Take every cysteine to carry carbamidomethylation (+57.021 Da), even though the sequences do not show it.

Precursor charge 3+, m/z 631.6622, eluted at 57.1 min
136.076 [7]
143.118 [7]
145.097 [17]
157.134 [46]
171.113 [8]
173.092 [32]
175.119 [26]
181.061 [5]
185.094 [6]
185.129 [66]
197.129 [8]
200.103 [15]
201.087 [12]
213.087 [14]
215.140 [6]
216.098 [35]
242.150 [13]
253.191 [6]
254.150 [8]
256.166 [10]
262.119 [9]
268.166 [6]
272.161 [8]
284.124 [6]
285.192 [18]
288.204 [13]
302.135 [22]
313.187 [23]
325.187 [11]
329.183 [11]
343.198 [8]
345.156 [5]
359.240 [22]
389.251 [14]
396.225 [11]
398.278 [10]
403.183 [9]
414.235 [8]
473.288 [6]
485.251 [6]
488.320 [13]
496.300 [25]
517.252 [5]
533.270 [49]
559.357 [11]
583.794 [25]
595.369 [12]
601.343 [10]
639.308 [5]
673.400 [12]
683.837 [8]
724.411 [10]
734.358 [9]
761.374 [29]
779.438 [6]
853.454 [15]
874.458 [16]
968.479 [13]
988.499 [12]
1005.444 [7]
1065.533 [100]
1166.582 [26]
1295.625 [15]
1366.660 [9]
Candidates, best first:
* IAAGLTAETPDEEVHALR, probability 99%
Modified residues: none
Calculated mass: 1891.9640 Da
Explained intensity: 73%
Bond coverage: 16 of 17
Taxon: Paracoccus denitrificans
Observed mass: 1891.965 Da
Order not shown by the fragments: I1-A2
Labelled peaks:
143.118	internal-GL-CO
145.097	internal-TA-CO
157.134	a2
171.113	internal-GL
173.092	internal-TA
175.119	y1
185.094	internal-PD-CO
185.129	b2
197.129	internal-LT-H2O
200.103	internal-AAG
201.087	internal-AE
213.087	internal-PD
215.140	internal-LT
242.150	internal-AGL
254.150	internal-GLT-H2O
256.166	b3
272.161	internal-GLT
284.124	internal-TAE-H2O
285.192	a4
288.204	y2
302.135	internal-TAE
313.187	b4
343.198	internal-AGLT
359.240	y3
403.183	internal-TAET
496.300	y4
533.270	y9++
583.794	y10++
595.369	y5
639.308	y11-H2O++
683.837	y12++
724.411	y6
734.358	y13++
853.454	y7
968.479	y8
1065.533	y9
1166.582	y10
1295.625	y11
1366.660	y12
Likely also present: SQIFSTAEDNQNAVTIR [z=3] - b2 216.098, b3 329.183, y3 389.251, y4 488.320, y5 559.357, y6 673.400

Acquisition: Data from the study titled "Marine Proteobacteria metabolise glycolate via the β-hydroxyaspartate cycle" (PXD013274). Species of origin: Paracoccus denitrificans PD1222. Sample details: strain: PD1222; material: cells; time: mid-exponential phase; extract: SDS lysate, tryptic peptides (SP3). The proteins were cleaved with trypsin. Acquired on Q Exactive.